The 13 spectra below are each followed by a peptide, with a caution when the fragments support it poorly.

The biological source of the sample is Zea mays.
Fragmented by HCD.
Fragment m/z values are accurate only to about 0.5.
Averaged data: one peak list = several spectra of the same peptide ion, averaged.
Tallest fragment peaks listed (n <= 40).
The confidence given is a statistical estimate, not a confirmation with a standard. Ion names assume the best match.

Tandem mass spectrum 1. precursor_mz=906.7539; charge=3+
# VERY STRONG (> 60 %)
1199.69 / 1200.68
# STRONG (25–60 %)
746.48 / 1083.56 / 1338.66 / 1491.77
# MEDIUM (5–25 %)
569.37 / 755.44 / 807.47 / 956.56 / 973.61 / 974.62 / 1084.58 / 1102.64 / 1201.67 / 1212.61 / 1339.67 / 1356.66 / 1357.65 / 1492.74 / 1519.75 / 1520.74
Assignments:
ion	m/z
y6	746.48
b7	807.47
y16^2+ or y8-NH3	956.56
y8	973.61
y8 isotope	974.62
b9	1083.56
y9	1102.64
y10	1199.69
y10 isotope	1200.68
b10	1212.61
b12-H2O	1338.66
b12-H2O isotope	1339.67
b12	1356.66
b12 isotope	1357.65
a13	1491.77
b13	1519.75
b13 isotope	1520.74
Top hit: GGRPEFYFEEGSYPEQVDWIGQK (prob. 0.90)

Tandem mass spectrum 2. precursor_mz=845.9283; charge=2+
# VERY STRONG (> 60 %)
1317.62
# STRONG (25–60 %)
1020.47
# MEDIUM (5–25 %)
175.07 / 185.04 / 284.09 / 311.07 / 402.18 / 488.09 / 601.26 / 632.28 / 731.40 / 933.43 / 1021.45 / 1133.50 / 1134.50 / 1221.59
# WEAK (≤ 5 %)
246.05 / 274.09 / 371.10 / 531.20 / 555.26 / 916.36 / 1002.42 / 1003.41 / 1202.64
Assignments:
ion	m/z
b3	246.05
y4	402.18
y5	531.20
y6	632.28
y9-NH3	916.36
y9	933.43
y10-H2O	1002.42
y10-NH3	1003.41
y10	1020.47
y10 isotope	1021.45
y11	1133.50
y11 isotope	1134.50
y12-H2O	1202.64
y13	1317.62
Top hit: GTSGAPSISSTITESPAK (prob. 0.90)

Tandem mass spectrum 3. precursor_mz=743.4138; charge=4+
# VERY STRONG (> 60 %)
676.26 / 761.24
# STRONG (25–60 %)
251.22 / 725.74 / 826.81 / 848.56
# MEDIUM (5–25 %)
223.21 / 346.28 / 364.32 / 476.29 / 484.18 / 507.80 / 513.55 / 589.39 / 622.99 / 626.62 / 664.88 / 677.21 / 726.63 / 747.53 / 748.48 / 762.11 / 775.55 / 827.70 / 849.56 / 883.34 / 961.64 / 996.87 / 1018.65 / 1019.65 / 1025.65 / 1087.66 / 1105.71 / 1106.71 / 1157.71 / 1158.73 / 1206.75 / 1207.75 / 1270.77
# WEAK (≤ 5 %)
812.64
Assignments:
ion	m/z
a2	223.21
b2	251.22
b3-H2O	346.28
b3	364.32
y4	476.29
b14^3+	507.80
b9^2+	513.55
y5	589.39
b17^3+	622.99
b11^2+	626.62
b12^2+ or y6	676.26
b13^2+ or y14^2+	725.74
y7	747.53
y7 isotope	748.48
b14^2+	761.24
b15^2+	826.81
y8	848.56
y8 isotope	849.56
b16^2+	883.34
y9	961.64
y10	1018.65
y10 isotope	1019.65
b9	1025.65
y11-H2O	1087.66
y11	1105.71
y11 isotope	1106.71
y22^2+	1157.71
y12	1206.75
y12 isotope	1207.75
Top hit: HLLPVPRPDPEVVAMLTSGLTASISLEK (prob. 0.99)

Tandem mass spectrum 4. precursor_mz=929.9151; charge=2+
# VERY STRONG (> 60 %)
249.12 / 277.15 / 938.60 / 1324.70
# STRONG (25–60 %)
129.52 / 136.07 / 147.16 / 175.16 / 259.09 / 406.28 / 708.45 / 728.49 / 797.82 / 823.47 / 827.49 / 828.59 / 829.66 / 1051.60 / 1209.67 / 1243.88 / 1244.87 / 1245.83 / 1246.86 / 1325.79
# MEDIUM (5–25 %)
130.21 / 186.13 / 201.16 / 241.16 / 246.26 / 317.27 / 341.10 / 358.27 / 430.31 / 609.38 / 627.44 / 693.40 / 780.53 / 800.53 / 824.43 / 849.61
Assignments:
ion	m/z
y1-NH3	130.21
immonium Y	136.07
y1	147.16
y2	246.26
a2	249.12
b2-H2O	259.09
b2	277.15
y3	317.27
b3	406.28
y4	430.31
y6	708.45
y7	823.47
y8	938.60
y9	1051.60
y11	1209.67
y12	1324.70
y12 isotope	1325.79
Top hit: FEEEN(+0.98)GTLDDYDLAVK (prob. 0.99)

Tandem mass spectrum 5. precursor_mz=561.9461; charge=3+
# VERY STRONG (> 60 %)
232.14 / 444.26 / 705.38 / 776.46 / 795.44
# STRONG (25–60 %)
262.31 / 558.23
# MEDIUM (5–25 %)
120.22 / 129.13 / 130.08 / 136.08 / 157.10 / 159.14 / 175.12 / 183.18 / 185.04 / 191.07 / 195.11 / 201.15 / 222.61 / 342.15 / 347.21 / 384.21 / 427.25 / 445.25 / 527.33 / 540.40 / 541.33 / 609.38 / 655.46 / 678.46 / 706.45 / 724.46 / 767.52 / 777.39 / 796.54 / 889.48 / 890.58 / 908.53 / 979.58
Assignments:
ion	m/z
immonium F	120.22
y1-H2O	157.10
y1	175.12
b2	195.11
y4^2+	222.61
y2	232.14
b3	342.15
y3	347.21
y4-NH3	427.25
y4	444.26
y5-NH3	541.33
y5	558.23
b6	609.38
y6	705.38
y6 isotope	706.45
b7	724.46
y7	776.46
y7 isotope	777.39
b8	795.44
b8 isotope	796.54
y8	889.48
y8 isotope	890.58
b9	908.53
b10	979.58
Top hit: GHFGPIN(+0.98)ALAFNPDGR (prob. 0.99)

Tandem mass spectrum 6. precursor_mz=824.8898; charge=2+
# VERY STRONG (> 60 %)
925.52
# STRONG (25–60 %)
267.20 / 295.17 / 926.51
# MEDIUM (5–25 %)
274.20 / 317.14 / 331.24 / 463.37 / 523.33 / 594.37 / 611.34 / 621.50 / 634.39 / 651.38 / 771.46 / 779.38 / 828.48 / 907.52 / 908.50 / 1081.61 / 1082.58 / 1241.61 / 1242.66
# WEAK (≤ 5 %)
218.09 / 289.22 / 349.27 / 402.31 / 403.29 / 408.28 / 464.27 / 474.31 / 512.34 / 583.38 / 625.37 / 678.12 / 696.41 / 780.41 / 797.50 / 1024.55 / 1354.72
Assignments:
ion	m/z
a2	267.20
b2	295.17
y4	403.29
b3	408.28
y9^2+	463.37
y5	474.31
y12^2+	621.50
b5	625.37
y6	634.39
y13^2+	678.12
a6	696.41
y7	771.46
y8	828.48
y9-H2O	907.52
y9	925.52
y9 isotope	926.51
y10	1024.55
y11	1081.61
y11 isotope	1082.58
y12	1241.61
y12 isotope	1242.66
y13	1354.72
Top hit: FFIC(+57.02)GVPGHC(+57.02)AAGQK (prob. 0.99)

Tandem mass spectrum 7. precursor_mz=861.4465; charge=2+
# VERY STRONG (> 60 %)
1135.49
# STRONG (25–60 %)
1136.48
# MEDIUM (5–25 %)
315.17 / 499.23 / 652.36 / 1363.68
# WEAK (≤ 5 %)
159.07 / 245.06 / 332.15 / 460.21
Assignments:
ion	m/z
a3	332.15
y10	1135.49
y10 isotope	1136.48
Top hit: IFVGGLPSNVTEADFR (prob. 0.60)

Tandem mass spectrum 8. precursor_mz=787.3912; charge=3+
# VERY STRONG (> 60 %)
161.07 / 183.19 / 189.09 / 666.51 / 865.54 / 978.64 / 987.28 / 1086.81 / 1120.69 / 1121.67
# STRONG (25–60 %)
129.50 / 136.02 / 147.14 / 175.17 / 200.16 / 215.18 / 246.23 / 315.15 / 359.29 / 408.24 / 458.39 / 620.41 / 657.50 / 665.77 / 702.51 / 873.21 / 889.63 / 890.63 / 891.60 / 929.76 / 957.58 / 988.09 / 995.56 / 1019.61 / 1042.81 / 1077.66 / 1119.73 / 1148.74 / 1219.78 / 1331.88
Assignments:
ion	m/z
immonium Y	136.02
y1	147.14
a2	161.07
b2	189.09
y2	246.23
y3	359.29
y4	458.39
y16^3+	620.41
y6	702.51
y7	865.54
y15^2+	873.21
y16^2+	929.76
y8	978.64
y17^2+	987.28
y9	1077.66
y19^2+	1086.81
y10	1148.74
y11	1219.78
Top hit: GMAQDLSWDHAAVLYEDVLVK (prob. 0.99)

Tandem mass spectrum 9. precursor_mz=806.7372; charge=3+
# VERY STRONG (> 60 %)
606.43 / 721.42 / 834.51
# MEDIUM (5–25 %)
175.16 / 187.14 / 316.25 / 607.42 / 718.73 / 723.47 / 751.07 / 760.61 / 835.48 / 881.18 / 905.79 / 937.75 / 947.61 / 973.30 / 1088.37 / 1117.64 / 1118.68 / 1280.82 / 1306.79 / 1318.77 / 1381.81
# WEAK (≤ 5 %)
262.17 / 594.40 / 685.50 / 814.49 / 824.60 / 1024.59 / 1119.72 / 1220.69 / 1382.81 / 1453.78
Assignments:
ion	m/z
y1	175.16
b3^2+	187.14
y2	262.17
y3-NH3	316.25
y6	606.43
y6 isotope	607.42
y7	721.42
y14-H2O^2+	751.07
y15^2+	824.60
y8	834.51
y8 isotope	835.48
y16^2+	881.18
y17^2+	937.75
y9	947.61
y18^2+	973.30
y20^2+	1088.37
y12	1280.82
b12-H2O	1306.79
y13	1381.81
y13 isotope	1382.81
b13-H2O	1453.78
Top hit: GWETALLEHTVSM(+15.99)IIDSVSASR (prob. 0.98)

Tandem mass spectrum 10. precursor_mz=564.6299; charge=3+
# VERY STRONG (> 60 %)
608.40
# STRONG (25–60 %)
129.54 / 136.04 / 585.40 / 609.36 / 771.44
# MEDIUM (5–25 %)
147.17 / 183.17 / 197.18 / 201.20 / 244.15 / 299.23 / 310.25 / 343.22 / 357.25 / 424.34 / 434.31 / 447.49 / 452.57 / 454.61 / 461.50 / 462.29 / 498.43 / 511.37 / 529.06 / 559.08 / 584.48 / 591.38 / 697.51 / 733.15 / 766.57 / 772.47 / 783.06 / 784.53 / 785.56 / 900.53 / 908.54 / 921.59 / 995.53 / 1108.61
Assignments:
ion	m/z
immonium Y	136.04
y1	147.17
y2	310.25
y3	424.34
y7^2+	454.61
b8^2+	461.50
y8^2+	498.43
y4	511.37
parent-H2O^3+	559.08
b5	584.48
b10^2+ or y5-NH3	591.38
y5	608.40
y5 isotope	609.36
b6	697.51
y12^2+	733.15
y6	771.44
y6 isotope	772.47
b7	784.53
b7 isotope	785.56
y7	908.54
b8	921.59
y8	995.53
y9	1108.61
Top hit: KVNEILSHYPSNYK (prob. 0.99)

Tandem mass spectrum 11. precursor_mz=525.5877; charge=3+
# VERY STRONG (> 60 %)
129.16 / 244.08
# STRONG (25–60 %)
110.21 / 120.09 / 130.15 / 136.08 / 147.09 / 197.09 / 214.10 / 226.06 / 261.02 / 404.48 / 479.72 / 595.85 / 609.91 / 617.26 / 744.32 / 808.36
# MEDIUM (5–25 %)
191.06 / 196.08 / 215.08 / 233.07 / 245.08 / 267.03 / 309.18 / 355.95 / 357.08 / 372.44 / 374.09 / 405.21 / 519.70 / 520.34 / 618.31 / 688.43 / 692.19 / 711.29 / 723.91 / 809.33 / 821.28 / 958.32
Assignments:
ion	m/z
immonium H	110.21
immonium F	120.09
y1-H2O	129.16
immonium Y	136.08
y1	147.09
y2-H2O	226.06
y2	244.08
y5^2+	309.18
y3	357.08
b8^2+	479.72
y4	520.34
b10^2+	609.91
y5	617.26
y5 isotope	618.31
y11^2+	688.43
b6	692.19
y12^2+	723.91
b7	821.28
b8	958.32
Top hit: KAFDDDEHPYLPK (prob. 0.99)

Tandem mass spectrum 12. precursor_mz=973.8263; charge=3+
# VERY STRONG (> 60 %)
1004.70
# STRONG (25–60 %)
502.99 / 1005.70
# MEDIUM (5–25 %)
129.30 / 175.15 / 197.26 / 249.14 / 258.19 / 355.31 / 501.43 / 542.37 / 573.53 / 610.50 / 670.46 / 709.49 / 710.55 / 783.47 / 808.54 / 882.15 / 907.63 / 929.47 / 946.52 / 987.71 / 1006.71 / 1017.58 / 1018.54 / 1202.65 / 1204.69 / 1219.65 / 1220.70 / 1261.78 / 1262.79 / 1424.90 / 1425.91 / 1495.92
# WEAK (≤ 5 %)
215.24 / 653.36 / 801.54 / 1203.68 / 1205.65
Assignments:
ion	m/z
y1	175.15
a2	249.14
y7^2+	355.31
y5	501.43
y10^2+	502.99
y7	709.49
y7 isotope	710.55
b7-NH3	801.54
y8	808.54
y25^3+	882.15
y9	907.63
b8-NH3	929.47
b8	946.52
y10	1004.70
y10 isotope	1005.70
y12	1204.69
y13	1261.78
y13 isotope	1262.79
y14	1424.90
y14 isotope	1425.91
y15	1495.92
Top hit: FEPC(+57.02)GLNQLYAMAYGTVPVVHAVGGLR (prob. 0.90)

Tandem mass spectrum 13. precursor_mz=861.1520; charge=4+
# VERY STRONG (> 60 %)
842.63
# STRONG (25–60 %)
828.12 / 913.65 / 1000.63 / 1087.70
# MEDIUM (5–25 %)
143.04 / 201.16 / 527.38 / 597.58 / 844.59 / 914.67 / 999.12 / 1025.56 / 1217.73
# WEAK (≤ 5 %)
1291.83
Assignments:
ion	m/z
y2-NH3	201.16
b14^2+	828.12
y8	842.63
y9	913.65
y9 isotope	914.67
y10	1000.63
y30-H2O^3+	1025.56
y11	1087.70
b25-H2O^2+	1291.83
Top hit: HPDVSNHYTDIC(+57.02)TNEAASAAAESSAPSVEIVAK (prob. 0.60)